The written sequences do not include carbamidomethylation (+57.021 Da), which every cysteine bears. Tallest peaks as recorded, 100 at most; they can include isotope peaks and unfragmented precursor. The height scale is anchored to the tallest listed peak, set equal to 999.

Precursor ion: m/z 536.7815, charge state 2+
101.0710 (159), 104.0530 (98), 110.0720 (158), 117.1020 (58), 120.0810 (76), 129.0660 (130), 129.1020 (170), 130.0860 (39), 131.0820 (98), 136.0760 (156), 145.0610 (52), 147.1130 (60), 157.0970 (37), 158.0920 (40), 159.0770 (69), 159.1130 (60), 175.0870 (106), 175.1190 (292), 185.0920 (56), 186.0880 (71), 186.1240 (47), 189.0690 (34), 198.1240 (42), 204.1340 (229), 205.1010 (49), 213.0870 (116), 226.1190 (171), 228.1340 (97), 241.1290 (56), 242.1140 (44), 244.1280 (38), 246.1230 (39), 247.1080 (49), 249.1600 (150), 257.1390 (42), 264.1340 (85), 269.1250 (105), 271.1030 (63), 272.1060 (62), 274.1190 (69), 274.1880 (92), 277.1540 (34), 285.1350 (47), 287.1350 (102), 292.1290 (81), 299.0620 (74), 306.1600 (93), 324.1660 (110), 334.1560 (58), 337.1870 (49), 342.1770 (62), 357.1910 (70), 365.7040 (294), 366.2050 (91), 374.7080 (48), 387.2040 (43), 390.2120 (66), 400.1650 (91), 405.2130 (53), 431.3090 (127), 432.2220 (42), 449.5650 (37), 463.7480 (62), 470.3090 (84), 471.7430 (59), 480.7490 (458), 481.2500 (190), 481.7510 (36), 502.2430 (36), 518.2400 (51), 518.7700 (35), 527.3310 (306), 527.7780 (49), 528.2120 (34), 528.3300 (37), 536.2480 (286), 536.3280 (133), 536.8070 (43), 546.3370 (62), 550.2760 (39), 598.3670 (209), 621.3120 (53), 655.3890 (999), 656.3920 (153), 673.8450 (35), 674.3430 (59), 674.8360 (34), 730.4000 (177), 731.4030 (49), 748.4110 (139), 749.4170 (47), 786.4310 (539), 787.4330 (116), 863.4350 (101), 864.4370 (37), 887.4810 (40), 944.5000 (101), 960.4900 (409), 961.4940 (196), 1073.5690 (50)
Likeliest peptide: GAGTMGAGPVVR
Chance of being right: 99%
Other contenders: none close
PTMs: none; Theoretical neutral mass: 1071.5495 Da; Mass error: -1.0 ppm; Precursor neutral mass: 1071.548 Da
Peak assignments: [(175.1190, "y1 +R"), (274.1880, "y2 +V"), (470.3090, "y4 +PV"), (527.3310, "y5 +G"), (598.3670, "y6 +A"), (655.3890, "y7 +G"), (786.4310, "y8 +M"), (887.4810, "y9 +T"), (944.5000, "y10 +G"), (129.0660, "b2 +GA"), (186.0880, "b3 +G"), (287.1350, "b4 +T"), (463.7480, "y10-H2O 2+"), (269.1250, "b4-H2O"), (400.1650, "b5-H2O"), (101.0710, "a2"), (158.0920, "a3"), (527.7780, "p-H2O 2+"), (226.1190, "AGP internal"), (104.0530, "imm(M)"), (528.3300, "y5 iso1"), (656.3920, "y7 iso1"), (787.4330, "y8 iso1")]

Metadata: The proteins underwent trypsin digestion. Instrument of acquisition: Q Exactive HF-X.